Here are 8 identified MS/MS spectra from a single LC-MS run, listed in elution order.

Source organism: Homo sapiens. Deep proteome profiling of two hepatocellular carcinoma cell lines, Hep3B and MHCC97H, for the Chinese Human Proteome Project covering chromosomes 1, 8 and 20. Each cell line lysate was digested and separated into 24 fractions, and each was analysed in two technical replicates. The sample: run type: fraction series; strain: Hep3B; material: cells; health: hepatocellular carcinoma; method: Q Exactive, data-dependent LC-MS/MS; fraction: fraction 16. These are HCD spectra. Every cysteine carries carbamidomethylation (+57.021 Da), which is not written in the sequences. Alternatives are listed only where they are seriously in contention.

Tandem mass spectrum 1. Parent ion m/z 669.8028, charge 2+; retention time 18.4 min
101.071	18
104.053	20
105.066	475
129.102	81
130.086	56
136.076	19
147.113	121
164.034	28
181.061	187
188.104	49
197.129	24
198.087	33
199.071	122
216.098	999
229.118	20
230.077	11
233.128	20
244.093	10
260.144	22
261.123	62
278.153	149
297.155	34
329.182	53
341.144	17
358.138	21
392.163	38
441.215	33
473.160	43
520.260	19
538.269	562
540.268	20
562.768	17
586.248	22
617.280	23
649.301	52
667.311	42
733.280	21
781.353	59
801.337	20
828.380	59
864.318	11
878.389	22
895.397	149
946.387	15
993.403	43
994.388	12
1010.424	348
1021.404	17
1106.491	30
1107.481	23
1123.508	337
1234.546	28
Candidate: SQIDNNEPYMK
Probability: 99%
Precursor error: -0.8 ppm
Taxon: Homo sapiens
Marked peaks: 101.071 = immonium Q, 104.053 = immonium M, 129.102 = y1-H2O, 130.086 = y1-NH3, 136.076 = immonium Y, 147.113 = y1, 188.104 = a2, 198.087 = b2-H2O, 199.071 = b2-NH3, 216.098 = b2, 229.118 = internal ID, 230.077 = internal DN, 233.128 = internal PY-CO, 244.093 = internal NE, 260.144 = y2-H2O, 261.123 = internal PY, 278.153 = y2, 329.182 = b3, 341.144 = internal NEP, 358.138 = internal NNE, 392.163 = internal PYM, 441.215 = y3, 473.160 = internal DNNE, 520.260 = y4-H2O, 538.269 = y4, 617.280 = y10-H2O(2+), 649.301 = y5-H2O, 667.311 = y5, 781.353 = y6, 801.337 = b7, 895.397 = y7, 993.403 = y8-NH3, 1010.424 = y8, 1106.491 = y9-NH3, 1123.508 = y9, 1234.546 = y10-NH3

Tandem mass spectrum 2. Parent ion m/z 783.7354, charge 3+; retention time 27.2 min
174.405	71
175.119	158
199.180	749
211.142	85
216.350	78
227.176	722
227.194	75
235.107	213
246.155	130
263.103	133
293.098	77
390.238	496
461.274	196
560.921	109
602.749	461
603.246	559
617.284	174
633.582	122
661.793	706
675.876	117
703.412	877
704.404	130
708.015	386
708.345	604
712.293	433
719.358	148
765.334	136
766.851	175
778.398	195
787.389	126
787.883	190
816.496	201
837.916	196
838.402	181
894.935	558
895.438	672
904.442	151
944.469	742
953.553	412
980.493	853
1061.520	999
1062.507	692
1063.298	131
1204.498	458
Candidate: LLYAVNTHCHADHITGSGLLR as its M+1 isotope
Probability: 90%
Taxon: Homo sapiens
Marked peaks: 175.119 = y1, 199.180 = a2, 227.176 = b2, 235.107 = internal YA, 390.238 = b3, 461.274 = b4, 703.412 = y7, 708.015 = y19(3+), 708.345 = y19(3+) M+1, 766.851 = b13(2+), 787.389 = y14(2+), 787.883 = y14(2+) M+1, 816.496 = y8, 837.916 = y15(2+), 894.935 = y16(2+), 895.438 = y16(2+) M+1, 944.469 = y17(2+), 953.553 = y9, 1061.520 = y19(2+)

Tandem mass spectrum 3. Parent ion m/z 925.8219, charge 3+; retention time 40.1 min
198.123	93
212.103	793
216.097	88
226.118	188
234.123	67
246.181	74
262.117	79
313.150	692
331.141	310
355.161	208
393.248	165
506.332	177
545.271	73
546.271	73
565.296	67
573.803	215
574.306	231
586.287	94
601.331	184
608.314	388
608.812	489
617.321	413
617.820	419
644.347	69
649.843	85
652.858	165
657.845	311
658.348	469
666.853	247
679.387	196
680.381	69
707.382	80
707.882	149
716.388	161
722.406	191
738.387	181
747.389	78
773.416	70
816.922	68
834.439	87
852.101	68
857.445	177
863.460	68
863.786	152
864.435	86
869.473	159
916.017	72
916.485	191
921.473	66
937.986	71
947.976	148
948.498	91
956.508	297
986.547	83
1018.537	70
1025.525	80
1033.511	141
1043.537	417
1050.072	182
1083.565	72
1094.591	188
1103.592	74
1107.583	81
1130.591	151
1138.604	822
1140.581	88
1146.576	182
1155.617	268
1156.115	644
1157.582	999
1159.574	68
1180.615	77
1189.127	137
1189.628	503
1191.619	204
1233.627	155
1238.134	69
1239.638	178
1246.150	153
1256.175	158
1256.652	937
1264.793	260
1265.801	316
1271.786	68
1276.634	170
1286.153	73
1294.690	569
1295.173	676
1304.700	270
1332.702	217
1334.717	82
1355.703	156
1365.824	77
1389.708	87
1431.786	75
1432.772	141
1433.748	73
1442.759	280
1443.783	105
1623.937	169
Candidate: SVPNTPLRPNQQSVVNSSFSELFVK as its M+1 isotope
Probability: 90%
Taxon: Homo sapiens
Marked peaks: 246.181 = y2, 313.150 = internal PNT, 393.248 = y3, 506.332 = y4, 657.845 = b12-H2O(2+), 658.348 = b12-H2O(2+) M+1, 666.853 = b12(2+), 679.387 = internal PNTPLR, 722.406 = y6, 869.473 = y7, 956.508 = y8, 1025.525 = y9-H2O, 1043.537 = y9, 1138.604 = y20(2+), 1157.582 = y10, 1180.615 = y21-NH3(2+), 1189.127 = y21(2+), 1189.628 = y21(2+) M+1, 1246.150 = y22(2+), 1256.652 = y11, 1286.153 = y23-NH3(2+), 1304.700 = a12, 1332.702 = b12, 1442.759 = y13

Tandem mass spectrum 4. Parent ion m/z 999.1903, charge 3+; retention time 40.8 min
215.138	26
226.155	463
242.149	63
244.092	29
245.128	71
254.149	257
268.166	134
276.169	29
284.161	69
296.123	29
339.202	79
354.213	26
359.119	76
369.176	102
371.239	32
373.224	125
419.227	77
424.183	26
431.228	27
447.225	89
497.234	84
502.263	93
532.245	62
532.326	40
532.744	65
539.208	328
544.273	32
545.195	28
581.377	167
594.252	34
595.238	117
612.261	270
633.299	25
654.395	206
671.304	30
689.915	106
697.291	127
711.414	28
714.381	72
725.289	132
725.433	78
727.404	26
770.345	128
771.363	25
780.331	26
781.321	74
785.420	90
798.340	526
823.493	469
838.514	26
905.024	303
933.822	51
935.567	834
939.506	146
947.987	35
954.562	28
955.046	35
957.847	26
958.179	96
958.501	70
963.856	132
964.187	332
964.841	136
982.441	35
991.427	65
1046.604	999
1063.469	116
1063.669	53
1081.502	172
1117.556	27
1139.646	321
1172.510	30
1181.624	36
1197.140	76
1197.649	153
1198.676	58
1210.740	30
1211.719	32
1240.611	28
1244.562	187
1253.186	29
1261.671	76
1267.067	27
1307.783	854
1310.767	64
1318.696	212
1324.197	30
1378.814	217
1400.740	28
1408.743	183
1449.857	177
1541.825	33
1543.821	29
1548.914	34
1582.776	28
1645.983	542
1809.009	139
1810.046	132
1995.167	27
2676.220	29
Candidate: (ac)-M(ox)AVDQDWPSVYPVAAPFKPSAVPLPVR
Probability: 90%
Precursor error: +5.9 ppm
Taxon: Homo sapiens
Marked peaks: 226.155 = internal KP, 242.149 = internal VAA, 244.092 = internal DQ, 245.128 = internal PF, 268.166 = internal PVA, 276.169 = internal FK, 284.161 = internal PSV, 339.202 = internal PVAA, 354.213 = y3-NH3, 359.119 = internal DQD, 371.239 = y3, 373.224 = internal PFK, 431.228 = internal YPVA, 447.225 = internal PSVY, 532.326 = y10(2+), 544.273 = internal PSVYP, 545.195 = internal DQDW, 581.377 = y5, 654.395 = y12(2+), 689.915 = y13(2+), 725.433 = y14(2+), 823.493 = y16(2+), 838.514 = y8, 905.024 = y17(2+), 935.567 = y9, 954.562 = y18(2+), 1046.604 = y20(2+), 1063.669 = y10, 1139.646 = y21(2+), 1197.140 = y22(2+), 1197.649 = y22(2+) M+1, 1210.740 = y11, 1307.783 = y12, 1318.696 = y24(2+), 1378.814 = y13, 1449.857 = y14, 1548.914 = y15, 1645.983 = y16, 1995.167 = y19

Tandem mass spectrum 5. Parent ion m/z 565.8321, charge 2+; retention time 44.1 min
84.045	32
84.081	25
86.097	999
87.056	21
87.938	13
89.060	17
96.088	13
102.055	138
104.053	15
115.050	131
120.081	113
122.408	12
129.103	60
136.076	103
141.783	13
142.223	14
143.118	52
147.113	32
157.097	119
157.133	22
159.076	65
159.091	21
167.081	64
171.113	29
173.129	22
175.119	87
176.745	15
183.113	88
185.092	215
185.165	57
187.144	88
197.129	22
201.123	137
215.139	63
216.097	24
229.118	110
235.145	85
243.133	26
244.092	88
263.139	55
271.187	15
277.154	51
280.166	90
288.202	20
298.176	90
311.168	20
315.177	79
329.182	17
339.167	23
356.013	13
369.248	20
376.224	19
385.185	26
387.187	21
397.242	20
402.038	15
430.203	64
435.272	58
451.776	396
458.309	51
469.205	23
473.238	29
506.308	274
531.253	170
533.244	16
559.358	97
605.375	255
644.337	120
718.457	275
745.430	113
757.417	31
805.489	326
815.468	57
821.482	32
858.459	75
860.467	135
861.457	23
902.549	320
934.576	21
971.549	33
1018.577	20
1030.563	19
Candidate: LDPSLVAFLR
Probability: 99%
Precursor error: +0.1 ppm
Taxon: Homo sapiens
Marked peaks: 86.097 = immonium L/I, 120.081 = immonium F, 143.118 = internal VA-CO, 157.097 = internal PS-CO, 167.081 = internal PS-H2O, 171.113 = internal VA, 175.119 = y1, 185.092 = internal PS, 201.123 = a2, 229.118 = b2, 288.202 = y2, 298.176 = a3, 397.242 = internal PSLV, 435.272 = y3, 451.776 = y8(2+), 506.308 = y4, 605.375 = y5, 718.457 = y6, 805.489 = y7, 902.549 = y8

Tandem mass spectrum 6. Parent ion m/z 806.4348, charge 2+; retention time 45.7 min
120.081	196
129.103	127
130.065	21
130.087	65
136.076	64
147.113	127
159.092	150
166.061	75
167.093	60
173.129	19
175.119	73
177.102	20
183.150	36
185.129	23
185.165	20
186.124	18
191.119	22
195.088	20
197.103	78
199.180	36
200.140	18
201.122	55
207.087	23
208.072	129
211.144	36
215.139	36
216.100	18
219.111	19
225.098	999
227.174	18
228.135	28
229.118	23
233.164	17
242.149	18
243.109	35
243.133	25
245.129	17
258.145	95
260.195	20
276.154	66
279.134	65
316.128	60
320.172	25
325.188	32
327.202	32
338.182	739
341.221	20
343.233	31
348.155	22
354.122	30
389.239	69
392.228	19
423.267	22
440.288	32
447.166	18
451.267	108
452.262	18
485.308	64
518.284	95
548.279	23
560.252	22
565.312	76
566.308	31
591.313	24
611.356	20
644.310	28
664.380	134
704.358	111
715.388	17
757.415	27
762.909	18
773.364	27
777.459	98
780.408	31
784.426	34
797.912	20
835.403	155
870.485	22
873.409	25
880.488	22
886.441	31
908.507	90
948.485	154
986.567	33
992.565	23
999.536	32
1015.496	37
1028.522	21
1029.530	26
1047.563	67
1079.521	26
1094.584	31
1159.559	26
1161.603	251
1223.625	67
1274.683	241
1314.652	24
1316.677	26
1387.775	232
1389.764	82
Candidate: SHLINVLMWELEK
Probability: 99%
Precursor error: +3.7 ppm
Taxon: Homo sapiens
Marked peaks: 129.103 = y1-H2O, 130.087 = y1-NH3, 147.113 = y1, 159.092 = immonium W, 197.103 = a2, 199.180 = internal LI-CO, 200.140 = internal IN-CO, 207.087 = b2-H2O, 215.139 = internal EL-CO, 225.098 = b2, 227.174 = internal LI, 228.135 = internal IN, 243.133 = internal EL, 258.145 = y2-H2O, 276.154 = y2, 316.128 = internal WE, 320.172 = b3-H2O, 327.202 = internal INV, 338.182 = b3, 341.221 = internal LIN, 389.239 = y3, 440.288 = internal LINV, 451.267 = b4, 518.284 = y4, 548.279 = b5-NH3, 560.252 = internal LMWE, 565.312 = b5, 664.380 = b6, 704.358 = y5, 762.909 = y12(2+), 777.459 = b7, 797.912 = p-NH3(2+), 835.403 = y6, 908.507 = b8, 948.485 = y7, 1047.563 = y8, 1094.584 = b9, 1161.603 = y9, 1223.625 = b10, 1274.683 = y10, 1387.775 = y11

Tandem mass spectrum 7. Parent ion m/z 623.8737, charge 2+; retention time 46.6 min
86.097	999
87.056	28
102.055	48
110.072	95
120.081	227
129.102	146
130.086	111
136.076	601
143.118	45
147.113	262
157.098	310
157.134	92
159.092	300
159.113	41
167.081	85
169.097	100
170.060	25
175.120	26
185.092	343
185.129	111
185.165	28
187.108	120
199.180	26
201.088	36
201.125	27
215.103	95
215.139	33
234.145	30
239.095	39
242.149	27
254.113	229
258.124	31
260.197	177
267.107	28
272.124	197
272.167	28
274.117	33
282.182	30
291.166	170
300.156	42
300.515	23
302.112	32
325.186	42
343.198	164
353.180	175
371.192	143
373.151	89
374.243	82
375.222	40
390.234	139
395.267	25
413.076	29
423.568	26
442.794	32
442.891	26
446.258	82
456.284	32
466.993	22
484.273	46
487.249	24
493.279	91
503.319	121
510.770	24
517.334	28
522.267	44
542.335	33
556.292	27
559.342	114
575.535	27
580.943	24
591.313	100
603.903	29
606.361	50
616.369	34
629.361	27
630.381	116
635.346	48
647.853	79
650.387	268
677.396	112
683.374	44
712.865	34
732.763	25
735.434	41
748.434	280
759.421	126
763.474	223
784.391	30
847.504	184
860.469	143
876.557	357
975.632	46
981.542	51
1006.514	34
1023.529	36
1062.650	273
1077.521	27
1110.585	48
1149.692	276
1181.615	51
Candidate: PSSVLLFLVGSK
Probability: 99%
Precursor error: -0.3 ppm
Taxon: Homo sapiens
Marked peaks: 86.097 = immonium L/I, 120.081 = immonium F, 129.102 = y1-H2O, 130.086 = y1-NH3, 147.113 = y1, 157.098 = a2, 159.113 = internal SV-CO, 167.081 = b2-H2O, 169.097 = internal SV-H2O, 185.092 = b2, 187.108 = internal SV, 234.145 = y2, 254.113 = b3-H2O, 272.124 = b3, 291.166 = y3, 343.198 = a4, 353.180 = b4-H2O, 371.192 = b4, 374.243 = internal LLF, 390.234 = y4, 456.284 = a5, 484.273 = b5, 503.319 = y5, 650.387 = y6, 763.474 = y7, 876.557 = y8, 975.632 = y9, 1062.650 = y10, 1149.692 = y11
Likely interfering peptide: LIHELAAVYTEAIADIK, 3+, precursor 624.02. Ions: 260.197 = y2, 375.222 = y3, 446.258 = y4, 493.279 = b4, 559.342 = y5, 606.361 = b5, 630.381 = y6, 677.396 = b6, 748.434 = b7, 759.421 = y7, 847.504 = b8, 860.469 = y8, 1023.529 = y9

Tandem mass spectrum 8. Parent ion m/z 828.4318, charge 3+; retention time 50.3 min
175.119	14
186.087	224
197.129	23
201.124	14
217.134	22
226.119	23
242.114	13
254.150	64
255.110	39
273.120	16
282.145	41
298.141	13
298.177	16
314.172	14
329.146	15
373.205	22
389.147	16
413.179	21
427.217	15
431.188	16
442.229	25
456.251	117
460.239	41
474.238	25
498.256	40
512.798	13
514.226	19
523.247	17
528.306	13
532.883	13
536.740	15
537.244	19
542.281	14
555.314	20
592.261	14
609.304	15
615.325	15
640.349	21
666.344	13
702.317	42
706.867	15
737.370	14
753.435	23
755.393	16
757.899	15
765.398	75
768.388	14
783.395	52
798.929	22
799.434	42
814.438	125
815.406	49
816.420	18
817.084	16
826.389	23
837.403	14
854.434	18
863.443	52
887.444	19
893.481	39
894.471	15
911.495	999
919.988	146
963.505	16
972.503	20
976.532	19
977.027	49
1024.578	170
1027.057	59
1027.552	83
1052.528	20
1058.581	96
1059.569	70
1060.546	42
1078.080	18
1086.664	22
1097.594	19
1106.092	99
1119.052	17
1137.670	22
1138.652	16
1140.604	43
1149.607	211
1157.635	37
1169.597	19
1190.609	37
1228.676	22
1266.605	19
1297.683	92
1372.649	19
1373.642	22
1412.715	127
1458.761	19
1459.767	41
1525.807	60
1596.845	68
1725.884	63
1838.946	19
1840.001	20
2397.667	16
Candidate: NASGTTLLEALDCILPPTRPTDK
Probability: 99%
Precursor error: -0.1 ppm
Marked peaks: 186.087 = b2, 255.110 = b3-H2O, 273.120 = b3, 314.172 = internal LEA, 373.205 = internal GTTL, 389.147 = internal LDC, 413.179 = b5-H2O, 431.188 = b5, 442.229 = y4-H2O, 456.251 = y8(2+), 460.239 = y4, 512.798 = y9(2+), 514.226 = b6-H2O, 640.349 = y11-H2O(2+), 706.867 = y12(2+), 798.929 = y14(2+), 799.434 = y14(2+) M+1, 814.438 = y7, 854.434 = y15-H2O(2+), 863.443 = y15(2+), 887.444 = b9, 893.481 = y8-H2O, 894.471 = y8-NH3, 911.495 = y8, 919.988 = y16(2+), 976.532 = y17(2+), 1024.578 = y9, 1027.057 = y18(2+), 1027.552 = y18(2+) M+1, 1052.528 = b20-NH3(2+), 1106.092 = y20(2+), 1137.670 = y10, 1140.604 = y21-H2O(2+), 1149.607 = y21(2+), 1297.683 = y11, 1412.715 = y12, 1525.807 = y13, 1596.845 = y14, 1725.884 = y15, 1838.946 = y16